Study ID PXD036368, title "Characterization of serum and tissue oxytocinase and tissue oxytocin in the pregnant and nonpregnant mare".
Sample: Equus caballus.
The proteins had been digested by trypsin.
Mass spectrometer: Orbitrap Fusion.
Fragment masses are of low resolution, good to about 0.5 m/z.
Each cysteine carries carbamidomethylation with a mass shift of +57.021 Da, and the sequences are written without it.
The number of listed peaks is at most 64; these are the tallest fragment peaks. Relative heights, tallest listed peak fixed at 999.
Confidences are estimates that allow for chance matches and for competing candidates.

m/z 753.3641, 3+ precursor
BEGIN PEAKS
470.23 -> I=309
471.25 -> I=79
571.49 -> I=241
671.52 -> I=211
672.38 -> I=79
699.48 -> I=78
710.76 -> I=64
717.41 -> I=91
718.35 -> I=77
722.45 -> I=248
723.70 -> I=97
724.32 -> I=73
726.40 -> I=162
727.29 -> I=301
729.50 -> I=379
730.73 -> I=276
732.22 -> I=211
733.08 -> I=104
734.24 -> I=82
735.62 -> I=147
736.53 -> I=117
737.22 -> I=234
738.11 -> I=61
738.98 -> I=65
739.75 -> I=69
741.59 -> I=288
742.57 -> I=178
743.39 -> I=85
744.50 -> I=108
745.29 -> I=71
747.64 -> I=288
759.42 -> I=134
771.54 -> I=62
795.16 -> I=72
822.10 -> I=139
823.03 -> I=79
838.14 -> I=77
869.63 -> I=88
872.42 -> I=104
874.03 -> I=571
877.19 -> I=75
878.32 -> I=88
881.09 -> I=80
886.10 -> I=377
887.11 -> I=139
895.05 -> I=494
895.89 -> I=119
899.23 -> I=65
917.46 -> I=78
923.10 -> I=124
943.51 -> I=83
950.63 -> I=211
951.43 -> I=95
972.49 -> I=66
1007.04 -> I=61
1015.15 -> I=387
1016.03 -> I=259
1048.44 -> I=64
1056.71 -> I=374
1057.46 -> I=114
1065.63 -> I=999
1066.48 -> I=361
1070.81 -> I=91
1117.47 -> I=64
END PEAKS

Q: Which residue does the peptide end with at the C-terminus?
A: K = lysine.

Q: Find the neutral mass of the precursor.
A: 2257.070 Da, calculated as (m/z − 1.00728) × 3.

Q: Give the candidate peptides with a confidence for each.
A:
1. KTEEQTAEAEERGESLPPEK (prob. 0.99)

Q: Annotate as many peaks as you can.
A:
470.23 y4
571.49 y10++
671.52 y12++
717.41 b6
747.64 precursor-H2O+++
795.16 b14++
822.10 y15++
886.10 y16++
895.05 b16++
917.46 b8
943.51 b17++
950.63 y17++
1015.15 y18++
1056.71 b19++
1065.63 y19++
1117.47 b10

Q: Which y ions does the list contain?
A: y4, y10, y12, y15, y16, y17, y18 and y19.

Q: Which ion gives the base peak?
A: Peak at m/z 1065.63, assigned y19++: the last 19 residues (TEEQTAEAEERGESLPPEK), charge 2+.